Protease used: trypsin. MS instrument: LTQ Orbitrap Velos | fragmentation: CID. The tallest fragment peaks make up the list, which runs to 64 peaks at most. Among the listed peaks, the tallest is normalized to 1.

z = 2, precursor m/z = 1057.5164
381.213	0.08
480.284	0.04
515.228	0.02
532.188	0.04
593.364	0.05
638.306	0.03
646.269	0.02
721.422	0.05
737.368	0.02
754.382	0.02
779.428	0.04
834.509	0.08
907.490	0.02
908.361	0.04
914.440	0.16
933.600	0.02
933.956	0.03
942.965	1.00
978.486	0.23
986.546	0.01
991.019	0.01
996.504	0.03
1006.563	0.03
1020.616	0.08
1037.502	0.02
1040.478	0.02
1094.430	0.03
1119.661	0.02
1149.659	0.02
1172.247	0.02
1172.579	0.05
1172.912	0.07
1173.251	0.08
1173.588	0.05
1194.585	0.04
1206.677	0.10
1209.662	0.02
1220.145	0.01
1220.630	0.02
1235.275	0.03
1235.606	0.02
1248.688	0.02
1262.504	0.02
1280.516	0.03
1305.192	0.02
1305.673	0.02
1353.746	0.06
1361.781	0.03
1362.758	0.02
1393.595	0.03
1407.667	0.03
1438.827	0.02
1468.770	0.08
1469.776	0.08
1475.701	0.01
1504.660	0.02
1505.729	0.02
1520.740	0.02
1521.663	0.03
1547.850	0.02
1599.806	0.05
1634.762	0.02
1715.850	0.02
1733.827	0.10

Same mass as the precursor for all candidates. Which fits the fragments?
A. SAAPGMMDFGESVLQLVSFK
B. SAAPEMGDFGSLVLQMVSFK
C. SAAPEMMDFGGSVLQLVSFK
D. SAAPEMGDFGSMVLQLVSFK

Selected: A, SAAPGMMDFGESVLQLVSFK. Ion matches (b and y): 22 for A, 6 for B, 14 for C and 12 for D.

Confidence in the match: high, 99%
Peak identities:
- 381.213: y3
- 480.284: y4
- 515.228: b6
- 532.188: int PGMMD
- 593.364: y5
- 646.269: b7
- 721.422: y6
- 834.509: y7
- 908.361: b9
- 933.956: y17-18^2+
- 942.965: y17^2+
- 978.486: y18^2+
- 1020.616: y9
- 1094.430: b11
- 1149.659: y10
- 1206.677: y11
- 1262.504: b13-18
- 1280.516: b13
- 1353.746: y12
- 1393.595: b14
- 1468.770: y13
- 1469.776: y13 isotope
- 1504.660: b15-17
- 1521.663: b15
- 1599.806: y14
- 1634.762: b16
- 1733.827: b17